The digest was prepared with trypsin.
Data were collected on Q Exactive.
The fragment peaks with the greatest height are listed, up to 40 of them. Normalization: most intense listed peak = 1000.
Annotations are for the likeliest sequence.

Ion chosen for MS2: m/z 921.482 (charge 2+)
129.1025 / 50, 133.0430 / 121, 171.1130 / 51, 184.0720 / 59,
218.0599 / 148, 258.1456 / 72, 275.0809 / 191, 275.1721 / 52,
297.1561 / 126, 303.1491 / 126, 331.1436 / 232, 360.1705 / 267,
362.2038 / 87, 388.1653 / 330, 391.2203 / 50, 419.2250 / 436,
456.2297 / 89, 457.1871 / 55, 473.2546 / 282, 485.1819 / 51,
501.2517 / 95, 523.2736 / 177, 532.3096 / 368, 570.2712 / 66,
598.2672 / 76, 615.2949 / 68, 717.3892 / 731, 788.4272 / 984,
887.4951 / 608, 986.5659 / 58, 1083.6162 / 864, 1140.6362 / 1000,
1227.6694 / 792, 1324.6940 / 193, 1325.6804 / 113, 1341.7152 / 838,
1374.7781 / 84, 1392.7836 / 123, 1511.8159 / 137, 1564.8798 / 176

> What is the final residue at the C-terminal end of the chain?
That is lysine (K).

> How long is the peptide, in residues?
19 residues in total.

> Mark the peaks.
- 275.1721: y2 +QK
- 362.2038: y3 +S
- 419.2250: y4 +G
- 532.3096: y5 +I
- 717.3892: y7 +GQ
- 788.4272: y8 +A
- 887.4951: y9 +V
- 986.5659: y10 +V
- 1083.6162: y11 +P
- 1140.6362: y12 +G
- 1227.6694: y13 +S
- 1341.7152: y14 +N
- 1511.8159: y16 +GI
- 171.1130: b2 +IG
- 331.1436: b3 +C[Carbamidomethyl]
- 388.1653: b4 +G
- 501.2517: b5 +I
- 615.2949: b6 +N
- 129.1025: y1-H2O
- 258.1456: y2-NH3
- 1324.6940: y14-NH3
- 598.2672: b6-NH3
- 303.1491: a3
- 360.1705: a4
- 473.2546: a5
- 218.0599: internal GC[Carbamidomethyl]
- 275.0809: internal GC[Carbamidomethyl]G
- 133.0430: imm C(cam)

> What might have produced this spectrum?
1. IGC[Carbamidomethyl]GINSGPVVAGQIGSQK - near certain

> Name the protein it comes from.
HAMP domain-containing protein (FUT82_09695, A0AAE6ITX7, Treponema phagedenis), residues 500 to 518; the same sequence is also encoded elsewhere (other genes: 1).